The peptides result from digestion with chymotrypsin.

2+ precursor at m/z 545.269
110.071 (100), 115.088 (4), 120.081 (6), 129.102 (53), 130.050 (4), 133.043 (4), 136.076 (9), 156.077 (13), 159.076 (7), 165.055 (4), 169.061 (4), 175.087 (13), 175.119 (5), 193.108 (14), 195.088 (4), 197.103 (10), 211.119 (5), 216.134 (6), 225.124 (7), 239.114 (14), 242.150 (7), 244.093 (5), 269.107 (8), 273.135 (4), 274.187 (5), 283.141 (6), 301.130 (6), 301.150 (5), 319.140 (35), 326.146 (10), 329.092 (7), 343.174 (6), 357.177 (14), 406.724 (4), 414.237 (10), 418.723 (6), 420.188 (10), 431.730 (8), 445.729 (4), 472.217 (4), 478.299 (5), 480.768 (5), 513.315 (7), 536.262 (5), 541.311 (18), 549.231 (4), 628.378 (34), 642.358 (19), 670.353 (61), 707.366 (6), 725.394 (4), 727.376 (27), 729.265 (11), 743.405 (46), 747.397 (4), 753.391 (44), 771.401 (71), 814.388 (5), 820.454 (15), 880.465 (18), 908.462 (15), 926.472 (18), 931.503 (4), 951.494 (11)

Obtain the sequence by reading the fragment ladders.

Precursor at m/z 545.269 and 2+, hence neutral mass 1088.523 Da.

y ladder, starting at 19.018 for water plus a proton, read from the C-terminus:
y2 319.140: +300.122 = a gap consistent with H + Y, or N + W
y3 420.188: +101.048 = T
y4 549.231: +129.043 = E
How far from the last y ion to MH+? 540.30 = an unresolved gap

The b series is read from the N-terminus and starts from a proton (1.007):
b ion 343.174: +342.167 = a gap consistent with R + W
b ion 541.311: +198.137 = perhaps V + V
b ion 670.353: +129.042 = E
b ion 771.401: +101.048 = T
b ion 908.462: +137.061 = H
Delta mass, final b ion to full peptide (MH+ minus water): 163.06 = Y

The steps fix [gap 342.167][gap 198.137]ETHY, where a mass stands for residues that they leave open.

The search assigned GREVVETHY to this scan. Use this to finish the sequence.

GRE weighs 342.165, for the gap of 342.167.
VV weighs 198.137, for the gap of 198.137.
The peptide's calculated mass is 1088.525 Da.

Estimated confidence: 0.99
Fragment annotation: 110.071: H immonium; 136.076: Y immonium; 197.103: b2-NH3; 211.119: int. TH-CO; 239.114: int. TH; 301.130: y2-H2O; 319.140: y2; 326.146: b3-NH3; 343.174: b3; 420.188: y3; 445.729: b8-H2O++; 513.315: a5; 536.262: precursor-H2O++; 541.311: b5; 549.231: y4; 642.358: a6; 670.353: b6; 743.405: a7; 753.391: b7-H2O; 771.401: b7; 880.465: a8; 908.462: b8